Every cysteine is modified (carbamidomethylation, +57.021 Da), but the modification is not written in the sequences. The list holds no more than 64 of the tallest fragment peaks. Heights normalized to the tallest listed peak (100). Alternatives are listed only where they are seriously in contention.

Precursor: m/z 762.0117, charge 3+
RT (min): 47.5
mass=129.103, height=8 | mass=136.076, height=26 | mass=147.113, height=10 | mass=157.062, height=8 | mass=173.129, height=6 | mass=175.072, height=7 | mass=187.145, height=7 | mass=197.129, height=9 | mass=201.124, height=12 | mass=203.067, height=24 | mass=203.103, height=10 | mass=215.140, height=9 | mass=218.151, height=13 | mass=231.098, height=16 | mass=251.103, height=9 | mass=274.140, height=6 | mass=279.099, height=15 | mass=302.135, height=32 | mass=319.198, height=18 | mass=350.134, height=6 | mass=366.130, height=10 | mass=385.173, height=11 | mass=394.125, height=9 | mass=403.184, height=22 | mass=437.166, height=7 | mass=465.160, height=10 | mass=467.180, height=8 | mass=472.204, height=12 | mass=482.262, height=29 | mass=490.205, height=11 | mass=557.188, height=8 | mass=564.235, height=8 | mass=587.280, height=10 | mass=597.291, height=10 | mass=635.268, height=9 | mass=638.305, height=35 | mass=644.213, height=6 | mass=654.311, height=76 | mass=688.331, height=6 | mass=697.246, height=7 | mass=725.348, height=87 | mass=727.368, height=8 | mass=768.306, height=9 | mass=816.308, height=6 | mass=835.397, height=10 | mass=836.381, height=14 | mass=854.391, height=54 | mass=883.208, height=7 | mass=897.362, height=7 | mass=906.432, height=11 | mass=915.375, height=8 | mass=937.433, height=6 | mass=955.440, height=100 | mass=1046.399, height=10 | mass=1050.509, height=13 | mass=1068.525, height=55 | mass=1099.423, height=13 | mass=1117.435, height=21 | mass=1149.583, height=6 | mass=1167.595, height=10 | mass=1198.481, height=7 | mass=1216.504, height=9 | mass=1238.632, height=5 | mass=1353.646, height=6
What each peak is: y1 = 147.11, y2 = 218.15, y3 = 319.20, y4 = 482.26, y5 = 597.29, y6 = 654.31, y7 = 725.35, y8 = 854.39, y9 = 955.44, y10 = 1068.53, y11 = 1167.60, y12 = 1238.63, y13 = 1353.65, b2 = 203.07, b3 = 302.14, b4 = 403.18, b7 = 768.31, b9 = 1046.40, b10 = 1117.44, b11 = 1216.50, y1-H2O = 129.10, y2-NH3 = 201.12, y8-H2O = 836.38, y9-H2O = 937.43, y10-H2O = 1050.51, y11-H2O = 1149.58, b4-H2O = 385.17, b5-H2O = 472.20, b6-H2O = 635.27, b10-H2O = 1099.42, a2 = 175.07, a3 = 274.14, internal LT-CO = 187.15, internal LT-H2O = 197.13, internal TE-CO = 203.10, internal LT = 215.14, internal TE = 231.10, internal SY = 251.10, internal YD = 279.10, internal YDA = 350.13, internal SYD = 366.13, internal DYD = 394.13, internal GDYT = 437.17, internal DYDA = 465.16, internal TSYD = 467.18, internal YDYD = 557.19, imm Y = 136.08
Sequence: SDVTSYDYDAVLTEAGDYTAK
Estimated confidence: 0.99
Modified residues: none
Molecular formula: C99H146N22O40
Calculated monoisotopic mass: 2283.0067 Da
Precursor mass error: +2.9 ppm
Protein: Beta-galactosidase-1-like protein 2 (GLB1L2, Q8IW92)
Organism: Homo sapiens

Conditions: The sample was prepared from Homo sapiens. The protein sample was treated with trypsin for digestion. MS2 fragmentation method: HCD.